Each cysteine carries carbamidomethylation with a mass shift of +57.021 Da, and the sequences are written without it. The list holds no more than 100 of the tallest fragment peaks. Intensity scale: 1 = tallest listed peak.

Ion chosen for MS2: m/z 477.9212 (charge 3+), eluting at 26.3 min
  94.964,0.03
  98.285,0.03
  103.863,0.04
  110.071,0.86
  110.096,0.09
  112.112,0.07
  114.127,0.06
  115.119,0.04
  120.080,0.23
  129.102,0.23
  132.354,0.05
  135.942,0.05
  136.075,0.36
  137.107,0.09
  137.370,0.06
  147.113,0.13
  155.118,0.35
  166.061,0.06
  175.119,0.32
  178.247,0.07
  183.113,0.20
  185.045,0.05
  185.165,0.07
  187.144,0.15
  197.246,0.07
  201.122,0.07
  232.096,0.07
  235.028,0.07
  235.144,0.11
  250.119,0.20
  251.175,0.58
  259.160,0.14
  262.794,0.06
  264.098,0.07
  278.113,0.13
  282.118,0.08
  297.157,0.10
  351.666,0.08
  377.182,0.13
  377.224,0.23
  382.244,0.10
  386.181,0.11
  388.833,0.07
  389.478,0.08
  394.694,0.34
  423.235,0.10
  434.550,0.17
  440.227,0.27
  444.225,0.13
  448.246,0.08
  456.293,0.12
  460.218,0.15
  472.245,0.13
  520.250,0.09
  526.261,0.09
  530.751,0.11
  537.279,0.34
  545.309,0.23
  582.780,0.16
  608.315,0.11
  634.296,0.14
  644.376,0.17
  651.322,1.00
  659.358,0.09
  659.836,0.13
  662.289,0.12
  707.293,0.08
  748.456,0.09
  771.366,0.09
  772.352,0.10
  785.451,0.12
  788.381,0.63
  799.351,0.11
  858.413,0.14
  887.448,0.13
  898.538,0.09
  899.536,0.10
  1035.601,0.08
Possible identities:
  (+26)-IKNYVHNNTFR, probability 0.85
  another sequence or form, probability 0.15
Observed mass: 1430.742 Da
Explained peaks:
| m/z | ion |
|---|---|
| 651.322 | y5 |
| 110.071 | imm(H) |
| 788.381 | y6 |
| 251.175 | b2-NH3 |
| 136.075 | imm(Y) |
| 537.279 | y4 |
| 394.694 | y6 2+ |
| 175.119 | y1 |
| 120.080 | imm(F) |
| 545.309 | b4 |
| 250.119 | internal NY-CO |
| 183.113 | b3-NH3 2+ |
| 644.376 | b5 |
| 582.780 | y9 2+ |
| 634.296 | y5-NH3 |
| 278.113 | internal NY |
| 472.245 | precursor-NH3 3+ |
| 377.182 | internal NYV |
| 887.448 | y7 |
| 444.225 | y7 2+ |
| 386.181 | y6-NH3 2+ |
| 423.235 | y3 |
| 382.244 | b3 |
| 520.250 | y4-NH3 |
| 448.246 | b7 2+ |
| 112.112 | a1 |

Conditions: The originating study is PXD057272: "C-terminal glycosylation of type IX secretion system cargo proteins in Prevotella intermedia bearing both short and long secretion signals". The biological material was derived from Prevotella intermedia ATCC 25611 = DSM 20706. Conditions of this sample: strain: ATCC 25611; medium: brain-heart infusion and tryptic soy broth with hemin, vitamin K and cysteine; time: 24 h growth. The proteins underwent trypsin digestion. The experiment used Orbitrap Fusion Lumos as its mass spectrometer.